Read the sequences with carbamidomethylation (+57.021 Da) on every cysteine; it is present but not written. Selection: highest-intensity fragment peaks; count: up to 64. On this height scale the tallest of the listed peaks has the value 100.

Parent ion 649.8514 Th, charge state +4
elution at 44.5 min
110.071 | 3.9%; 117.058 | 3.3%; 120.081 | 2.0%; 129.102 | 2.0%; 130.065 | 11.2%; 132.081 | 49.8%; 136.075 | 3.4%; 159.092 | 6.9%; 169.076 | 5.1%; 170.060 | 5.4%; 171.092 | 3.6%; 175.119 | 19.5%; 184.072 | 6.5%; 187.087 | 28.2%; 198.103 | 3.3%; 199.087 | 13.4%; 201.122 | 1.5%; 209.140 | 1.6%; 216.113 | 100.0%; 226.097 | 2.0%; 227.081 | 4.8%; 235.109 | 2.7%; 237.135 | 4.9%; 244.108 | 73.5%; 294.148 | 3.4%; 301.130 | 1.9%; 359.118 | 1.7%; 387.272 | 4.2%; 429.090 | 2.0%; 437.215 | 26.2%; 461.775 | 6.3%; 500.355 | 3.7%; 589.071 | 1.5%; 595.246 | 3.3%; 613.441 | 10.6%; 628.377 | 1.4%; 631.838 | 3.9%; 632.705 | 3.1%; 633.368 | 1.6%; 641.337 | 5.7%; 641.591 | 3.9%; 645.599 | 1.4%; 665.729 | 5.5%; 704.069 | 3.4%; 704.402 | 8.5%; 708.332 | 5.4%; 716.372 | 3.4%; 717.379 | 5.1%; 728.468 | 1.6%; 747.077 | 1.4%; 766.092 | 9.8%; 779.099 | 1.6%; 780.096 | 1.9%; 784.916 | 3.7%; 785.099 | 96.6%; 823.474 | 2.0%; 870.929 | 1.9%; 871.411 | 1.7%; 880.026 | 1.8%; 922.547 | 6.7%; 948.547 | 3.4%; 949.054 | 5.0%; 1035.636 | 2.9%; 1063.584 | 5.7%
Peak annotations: 175.119 = y1; 387.272 = y3; 500.355 = y4; 613.441 = y5; 728.468 = y6; 922.547 = y8; 461.775 = y8 2+; 1035.636 = y9; 823.474 = y13 2+; 880.026 = y14 2+; 948.547 = y15 2+; 632.705 = y15 3+; 665.729 = y16 3+; 704.069 = y17 3+; 747.077 = y18 3+; 766.092 = y19 3+; 785.099 = y20 3+; 244.108 = b2; 301.130 = b3; 226.097 = b2-H2O; 216.113 = a2; 645.599 = parent-NH3 4+; 209.140 = int VH-CO; 237.135 = int VH; 359.118 = int GGED; 110.071 = imm(H); 136.075 = imm(Y); 159.092 = imm(W); 949.054 = y15 2+ isotope
Top candidate: GWGGEDVHLYRKYLHGDLIVIR
Confidence in the match: high
Chemical formula: C120H182N34O31
Calculated monoisotopic mass: 2595.3710 Da
Intensity explained: 62%
Bonds covered: 15 of 21
Protein: Chondroitin sulfate N-acetylgalactosaminyltransferase 2 (CSGALNACT2, Q8N6G5)
Measured neutral mass: 2595.376 Da

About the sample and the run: Biological source: Homo sapiens. The protease used was trypsin. Spectra were acquired by HCD fragmentation.